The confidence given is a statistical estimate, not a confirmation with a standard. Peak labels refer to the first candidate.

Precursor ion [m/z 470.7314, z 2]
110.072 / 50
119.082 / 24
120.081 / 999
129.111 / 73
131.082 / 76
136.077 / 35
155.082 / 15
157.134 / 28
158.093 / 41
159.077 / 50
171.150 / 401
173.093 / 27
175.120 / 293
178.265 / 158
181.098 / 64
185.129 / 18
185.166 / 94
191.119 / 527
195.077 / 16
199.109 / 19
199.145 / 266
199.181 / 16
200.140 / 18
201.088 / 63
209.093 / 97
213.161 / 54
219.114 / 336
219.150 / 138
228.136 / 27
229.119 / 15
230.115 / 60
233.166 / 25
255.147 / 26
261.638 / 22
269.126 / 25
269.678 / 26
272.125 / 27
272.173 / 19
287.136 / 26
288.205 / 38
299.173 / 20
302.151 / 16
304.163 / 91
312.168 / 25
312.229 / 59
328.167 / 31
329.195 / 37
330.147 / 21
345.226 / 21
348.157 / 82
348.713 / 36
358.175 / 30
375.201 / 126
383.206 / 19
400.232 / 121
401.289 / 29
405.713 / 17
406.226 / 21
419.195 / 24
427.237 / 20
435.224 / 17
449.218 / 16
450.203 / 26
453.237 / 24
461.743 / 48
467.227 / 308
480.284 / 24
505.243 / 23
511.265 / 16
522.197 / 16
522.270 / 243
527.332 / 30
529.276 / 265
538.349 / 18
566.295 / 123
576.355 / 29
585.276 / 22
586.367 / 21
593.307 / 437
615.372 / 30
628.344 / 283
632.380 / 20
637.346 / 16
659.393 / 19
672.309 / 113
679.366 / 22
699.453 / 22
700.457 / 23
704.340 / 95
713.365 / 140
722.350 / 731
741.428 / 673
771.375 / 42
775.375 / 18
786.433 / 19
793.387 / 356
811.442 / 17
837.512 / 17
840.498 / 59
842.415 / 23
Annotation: 175.120 (y1), 304.163 (y2), 375.201 (y3), 522.270 (y4), 261.638 (y4++), 593.307 (y5), 722.350 (y6), 793.387 (y7), 219.114 (b2), 348.157 (b3), 419.195 (b4), 158.093 (y1-NH3), 287.136 (y2-NH3), 358.175 (y3-NH3), 505.243 (y4-NH3), 704.340 (y6-H2O), 775.375 (y7-H2O), 330.147 (b3-H2O), 191.119 (a2), 173.093 (AE-CO internal), 201.088 (AE internal), 272.125 (AEA internal), 120.081 (immonium F)
Shortlist: {"FAEAFAER": 0.99}
Intensity explained: 48% | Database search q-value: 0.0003 | Source protein: Methionine synthase (metH, Q2K667) | Residues whose order the peaks leave open: none
Apparently also in the isolation window: VVLVEAGPR (2+), giving 199.145 (b2), 272.173 (y2), 312.229 (b3), 329.195 (y3), 400.232 (y4), 529.276 (y5), 628.344 (y6), 741.428 (y7), 840.498 (y8)

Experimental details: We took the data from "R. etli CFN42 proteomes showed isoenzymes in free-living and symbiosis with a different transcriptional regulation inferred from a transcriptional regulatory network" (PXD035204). The material is from Rhizobium etli CFN 42. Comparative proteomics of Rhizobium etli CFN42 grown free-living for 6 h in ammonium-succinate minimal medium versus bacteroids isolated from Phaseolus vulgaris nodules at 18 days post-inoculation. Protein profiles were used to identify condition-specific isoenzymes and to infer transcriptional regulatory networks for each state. Sample conditions: strain: CFN42; material: bacteroids from root nodules; setting: symbiosis with Phaseolus vulgaris; time: 18 days post-inoculation. Proteolysis: trypsin. Instrument: LTQ; fragmentation: HCD.